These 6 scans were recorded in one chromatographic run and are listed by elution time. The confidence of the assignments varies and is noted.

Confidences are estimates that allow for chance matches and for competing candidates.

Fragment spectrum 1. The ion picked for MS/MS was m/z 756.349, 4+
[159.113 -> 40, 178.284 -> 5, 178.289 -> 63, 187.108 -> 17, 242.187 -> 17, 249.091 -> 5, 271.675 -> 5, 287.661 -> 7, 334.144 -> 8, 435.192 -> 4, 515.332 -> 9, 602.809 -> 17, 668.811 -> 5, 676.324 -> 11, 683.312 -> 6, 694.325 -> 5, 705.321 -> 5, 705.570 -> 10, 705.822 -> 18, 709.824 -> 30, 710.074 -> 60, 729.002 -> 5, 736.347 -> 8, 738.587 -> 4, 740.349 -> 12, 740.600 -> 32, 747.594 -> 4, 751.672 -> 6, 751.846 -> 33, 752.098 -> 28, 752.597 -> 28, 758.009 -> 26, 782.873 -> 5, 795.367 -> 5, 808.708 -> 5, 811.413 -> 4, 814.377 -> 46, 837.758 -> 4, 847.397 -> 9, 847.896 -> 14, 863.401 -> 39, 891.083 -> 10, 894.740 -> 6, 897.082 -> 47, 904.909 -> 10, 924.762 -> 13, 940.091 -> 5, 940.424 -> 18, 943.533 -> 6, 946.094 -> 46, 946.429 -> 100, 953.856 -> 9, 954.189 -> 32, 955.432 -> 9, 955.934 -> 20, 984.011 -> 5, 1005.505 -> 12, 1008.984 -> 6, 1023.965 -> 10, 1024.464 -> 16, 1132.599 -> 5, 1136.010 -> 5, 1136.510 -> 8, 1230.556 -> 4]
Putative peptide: SVM[+15.9949]TFGISHHTDETGSDAW[+31.9898]REDGLVAR
Probability correct: 80%
Identified fragments: y17-H2O++ (946.429); y25++++ iso1 (710.074); y24+++ (897.082); y25+++ (946.094); y22+++ (814.377); a2+ (159.113); y23+++ (863.401); precursor-H2O++++ (751.846); precursor-CH4SO++++ iso1 (740.600); y25++++ (709.824); precursor-NH3++++ (752.098); b2+ (187.108); y10++ (602.809); y18++ iso1 (1024.464); y15++ iso1 (847.896); precursor-CH4SO++++ (740.349); y16++ (904.909); y18++ (1023.965); y15++ (847.397); y5+ (515.332); y17++ (955.432); y20++ iso1 (1136.510); b3+ (334.144); internal M[+15.9949]T (249.091); y21+++ (795.367); y20++ (1136.010); y14++ (782.873); b4+ (435.192)

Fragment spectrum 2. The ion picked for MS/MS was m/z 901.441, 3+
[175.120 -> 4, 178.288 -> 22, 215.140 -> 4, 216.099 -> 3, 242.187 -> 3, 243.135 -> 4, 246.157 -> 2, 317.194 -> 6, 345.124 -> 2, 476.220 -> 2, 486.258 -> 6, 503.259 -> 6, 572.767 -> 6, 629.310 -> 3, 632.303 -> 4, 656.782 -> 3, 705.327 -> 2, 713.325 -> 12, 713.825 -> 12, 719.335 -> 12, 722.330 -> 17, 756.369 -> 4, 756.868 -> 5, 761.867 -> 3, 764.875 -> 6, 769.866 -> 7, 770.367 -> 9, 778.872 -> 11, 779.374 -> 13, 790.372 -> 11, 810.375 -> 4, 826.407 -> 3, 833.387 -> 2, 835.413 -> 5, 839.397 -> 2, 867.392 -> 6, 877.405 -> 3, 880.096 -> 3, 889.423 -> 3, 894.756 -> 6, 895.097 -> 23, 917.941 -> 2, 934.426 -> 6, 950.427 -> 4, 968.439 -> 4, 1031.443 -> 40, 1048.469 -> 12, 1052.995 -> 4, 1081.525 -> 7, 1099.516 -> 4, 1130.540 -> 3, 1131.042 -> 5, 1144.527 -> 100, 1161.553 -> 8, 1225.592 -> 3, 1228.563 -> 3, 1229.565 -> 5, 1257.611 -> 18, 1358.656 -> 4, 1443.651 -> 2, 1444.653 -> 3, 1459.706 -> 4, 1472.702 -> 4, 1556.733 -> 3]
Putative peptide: QALQGVTFHMQPGEMAFLTGHSGAGK via the M+2 peak
Probability correct: 40%
Runners-up: QALQGVTFHMQ[+0.9840]PGEMAFLTGHSGAGK via the M+1 peak [5%]; QALQ[+0.9840]GVTFHMQPGEMAFLTGHSGAGK via the M+1 peak [5%]
Identified fragments (best match): precursor-NH3+++ (895.097); precursor-H2O+++ (894.756); y22++ iso1 (1131.042); y15+ (1459.706); y22++ (1130.540)

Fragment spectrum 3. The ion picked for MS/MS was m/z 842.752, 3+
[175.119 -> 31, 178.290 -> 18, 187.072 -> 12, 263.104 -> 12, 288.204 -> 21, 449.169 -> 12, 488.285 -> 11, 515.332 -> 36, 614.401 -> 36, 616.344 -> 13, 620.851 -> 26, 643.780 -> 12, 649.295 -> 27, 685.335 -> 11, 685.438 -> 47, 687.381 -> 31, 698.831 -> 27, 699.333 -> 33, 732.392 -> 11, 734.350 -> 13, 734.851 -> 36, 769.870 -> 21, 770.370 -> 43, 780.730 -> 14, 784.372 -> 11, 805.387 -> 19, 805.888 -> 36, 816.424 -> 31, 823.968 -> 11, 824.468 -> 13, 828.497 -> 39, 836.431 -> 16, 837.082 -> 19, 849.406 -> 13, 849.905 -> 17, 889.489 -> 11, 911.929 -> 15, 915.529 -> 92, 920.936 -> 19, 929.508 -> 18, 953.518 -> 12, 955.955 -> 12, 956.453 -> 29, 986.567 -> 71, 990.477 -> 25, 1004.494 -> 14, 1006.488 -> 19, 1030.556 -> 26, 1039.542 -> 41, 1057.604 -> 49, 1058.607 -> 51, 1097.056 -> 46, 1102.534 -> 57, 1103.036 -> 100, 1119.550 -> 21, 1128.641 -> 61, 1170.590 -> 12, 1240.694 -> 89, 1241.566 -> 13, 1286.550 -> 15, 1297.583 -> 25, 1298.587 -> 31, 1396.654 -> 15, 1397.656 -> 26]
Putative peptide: ADFDGDQMAVHVPLTLEAQLEAR
Probability correct: 99%
Modifications: none | Explained intensity: 30% | Stretches of unproven order: A1-D2, G5-D6, A9-V12, P13-L14, L20-A22
Identified fragments: y11+ (1240.694); y20++ (1097.056); y19++ (1039.542); y1+ (175.119); y6+ (687.381); y7+ (816.424); y9+ (1030.556); y11++ (620.851); precursor-NH3+++ (837.082); y8+ (929.508); b17-NH3++ (911.929); b12+ (1286.550); y21+++ (780.730); y5+ (616.344); y15++ iso1 (824.468); b18++ (955.955); y17++ (953.518); b2+ (187.072); y21++ (1170.590); b4+ (449.169); b12++ (643.780); y4+ (488.285); y15++ (823.968); y16++ (889.489)

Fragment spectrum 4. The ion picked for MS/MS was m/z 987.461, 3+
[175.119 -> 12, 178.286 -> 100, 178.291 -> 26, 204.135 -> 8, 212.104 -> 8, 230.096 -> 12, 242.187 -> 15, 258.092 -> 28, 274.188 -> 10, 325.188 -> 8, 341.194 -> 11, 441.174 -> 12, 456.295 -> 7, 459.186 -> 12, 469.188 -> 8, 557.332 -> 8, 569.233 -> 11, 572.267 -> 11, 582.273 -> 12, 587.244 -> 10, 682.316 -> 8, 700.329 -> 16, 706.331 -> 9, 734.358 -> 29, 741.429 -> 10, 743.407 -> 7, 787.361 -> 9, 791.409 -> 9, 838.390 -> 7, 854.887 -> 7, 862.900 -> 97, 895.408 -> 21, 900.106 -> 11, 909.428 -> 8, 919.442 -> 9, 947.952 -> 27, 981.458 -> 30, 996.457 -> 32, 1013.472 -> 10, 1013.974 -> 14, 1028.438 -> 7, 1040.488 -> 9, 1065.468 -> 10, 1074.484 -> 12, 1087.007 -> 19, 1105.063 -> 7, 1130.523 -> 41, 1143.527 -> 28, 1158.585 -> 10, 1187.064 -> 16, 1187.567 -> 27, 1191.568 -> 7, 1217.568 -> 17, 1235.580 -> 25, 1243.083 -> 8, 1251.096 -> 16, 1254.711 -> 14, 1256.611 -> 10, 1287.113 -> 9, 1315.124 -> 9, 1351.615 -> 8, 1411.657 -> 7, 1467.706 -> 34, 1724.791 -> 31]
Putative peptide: GGTDGAQLSFMGLPC[+57.0215]PNLFTGGYNYHGK via the M+1 peak
Probability correct: 99%
Modifications: carbamidomethylation on C15 | Explained intensity: 69% | Stretches of unproven order: G1-D4, G5-A6, P14-C15, P16-N17, G22-Y25, G27-K28
Identified fragments: y15++ (862.900); y20++ (1130.523); y13+ (1467.706); y9+ (996.457); y15+ (1724.791); precursor-NH3+++ (981.458); y13++ (734.358); y10+ (1143.527); internal PC[+57.0215] (258.092); y21++ iso1 (1187.567); y17++ (947.952); b13+ (1235.580); y8+ (895.408); y19++ (1087.007); b13-H2O+ (1217.568); y22++ (1251.096); b8+ (700.329); y21++ (1187.064); y18++ iso1 (1013.974); internal PC[+57.0215]-CO (230.096); internal PC[+57.0215]PNL (582.273); b6+ (459.186); b6-H2O+ (441.174); b7-H2O+ (569.233); y10++ (572.267); y3+ (341.194); b7+ (587.244); b11+ (1065.468); y11+ (1256.611); y18++ (1013.472); y24++ (1315.124); b9+ (787.361); y16++ (919.442); y2+ (204.135); internal PC[+57.0215]PN (469.188); internal PNL (325.188); internal PN (212.104); b8-H2O+ (682.316); y7+ (838.390)

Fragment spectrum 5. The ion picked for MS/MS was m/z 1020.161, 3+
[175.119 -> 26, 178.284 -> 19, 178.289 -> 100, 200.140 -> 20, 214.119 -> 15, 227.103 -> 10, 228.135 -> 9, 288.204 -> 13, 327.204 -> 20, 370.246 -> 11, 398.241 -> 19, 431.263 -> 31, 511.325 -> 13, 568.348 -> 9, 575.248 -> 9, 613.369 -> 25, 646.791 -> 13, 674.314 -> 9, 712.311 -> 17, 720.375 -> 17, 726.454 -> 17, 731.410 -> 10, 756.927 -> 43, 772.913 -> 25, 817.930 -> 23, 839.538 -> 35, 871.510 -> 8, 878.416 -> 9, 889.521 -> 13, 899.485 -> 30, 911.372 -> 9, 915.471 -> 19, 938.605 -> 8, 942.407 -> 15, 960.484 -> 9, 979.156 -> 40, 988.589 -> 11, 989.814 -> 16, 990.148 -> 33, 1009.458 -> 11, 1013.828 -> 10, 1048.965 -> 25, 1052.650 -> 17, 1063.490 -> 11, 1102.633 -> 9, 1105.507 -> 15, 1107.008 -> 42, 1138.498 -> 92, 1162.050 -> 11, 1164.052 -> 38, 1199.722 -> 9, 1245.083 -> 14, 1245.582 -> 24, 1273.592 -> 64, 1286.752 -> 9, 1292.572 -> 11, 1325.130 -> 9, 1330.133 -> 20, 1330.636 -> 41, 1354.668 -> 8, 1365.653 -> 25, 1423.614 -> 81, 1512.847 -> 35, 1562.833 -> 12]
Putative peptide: AAALALGYLSEAEFDSWVRPEQMVGSMK via the M+2 peak
Probability correct: 90%
Modifications: none | Explained intensity: 25% | Stretches of unproven order: E11-K28
Identified fragments: y22++ (1273.592); y19++ (1107.008); y23++ iso1 (1330.636); y24++ (1365.653); y21++ iso1 (1245.582); y23++ (1330.133); b4+ (327.204); b5+ (398.241); b3+ (214.119); y21++ (1245.083); b6+ (511.325); a5+ (370.246); y18++ (1063.490); precursor-NH3+++ (1013.828); b8+ (731.410); b7+ (568.348)

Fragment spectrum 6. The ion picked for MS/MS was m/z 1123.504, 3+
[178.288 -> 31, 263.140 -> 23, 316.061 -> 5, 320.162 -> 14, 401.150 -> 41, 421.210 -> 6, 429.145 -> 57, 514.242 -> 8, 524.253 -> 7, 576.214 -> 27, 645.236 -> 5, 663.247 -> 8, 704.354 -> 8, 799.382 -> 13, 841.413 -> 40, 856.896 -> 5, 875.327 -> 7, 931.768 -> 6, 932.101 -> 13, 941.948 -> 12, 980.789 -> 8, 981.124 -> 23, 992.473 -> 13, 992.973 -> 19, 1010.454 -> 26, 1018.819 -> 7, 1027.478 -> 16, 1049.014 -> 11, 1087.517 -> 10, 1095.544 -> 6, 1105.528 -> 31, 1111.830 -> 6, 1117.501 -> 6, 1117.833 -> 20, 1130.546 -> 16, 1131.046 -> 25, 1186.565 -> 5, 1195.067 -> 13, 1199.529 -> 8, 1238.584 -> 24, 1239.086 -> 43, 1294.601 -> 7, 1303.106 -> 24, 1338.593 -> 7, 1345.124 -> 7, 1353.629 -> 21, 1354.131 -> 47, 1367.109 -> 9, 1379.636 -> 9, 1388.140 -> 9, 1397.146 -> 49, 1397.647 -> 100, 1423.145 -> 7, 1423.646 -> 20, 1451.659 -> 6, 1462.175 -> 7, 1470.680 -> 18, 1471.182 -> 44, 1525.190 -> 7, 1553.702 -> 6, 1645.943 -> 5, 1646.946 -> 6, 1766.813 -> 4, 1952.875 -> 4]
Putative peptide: C[+39.9949]GDIFSTESEYLTGLDREIGDADHGLNMNR
Probability correct: 70%
Identified fragments: y25++ iso1 (1397.647); b4+ (429.145); y25++ (1397.146); y24++ iso1 (1354.131); y26++ iso1 (1471.182); y22++ iso1 (1239.086); a4+ (401.150); y7+ (841.413); b5+ (576.214); y9-NH3+ (1010.454); y20++ iso1 (1131.046); y22++ (1238.584); y23++ (1303.106); y24++ (1353.629); y13-H2O+ (1423.646); precursor-NH3+++ (1117.833); y18++ iso1 (992.973); y26++ (1470.680); y9+ (1027.478); y20++ (1130.546); y14++ (799.382); y18++ (992.473); y21++ (1195.067); y17++ (941.948); y19++ (1049.014); y25-H2O++ (1388.140); y11+ (1199.529); y6+ (704.354); b6+ (663.247); y9++ (514.242); y12-H2O+ (1294.601); b8-H2O+ (875.327); y24-NH3++ (1345.124); y26-NH3++ (1462.175); precursor-H2O+++ (1117.501); y7++ (421.210); y21-NH3++ (1186.565); b3+ (316.061); y15++ (856.896); b6-H2O+ (645.236)

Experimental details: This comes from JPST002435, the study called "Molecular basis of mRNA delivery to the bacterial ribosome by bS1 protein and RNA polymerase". The sample was obtained from Escherichia coli. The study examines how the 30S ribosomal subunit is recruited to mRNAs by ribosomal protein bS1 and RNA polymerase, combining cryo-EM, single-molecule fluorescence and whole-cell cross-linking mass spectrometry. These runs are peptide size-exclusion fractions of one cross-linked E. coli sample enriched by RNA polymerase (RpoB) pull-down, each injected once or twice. Whole-cell cross-linking of E. coli, RpoB pull-down, digestion, peptide size-exclusion chromatography fractionation; LC-MS/MS on Orbitrap Fusion Lumos. Recorded for this sample: fraction: peptide SEC fraction 7. Proteins were digested with trypsin. The instrument in this experiment was Orbitrap Fusion Lumos; ions were fragmented by HCD.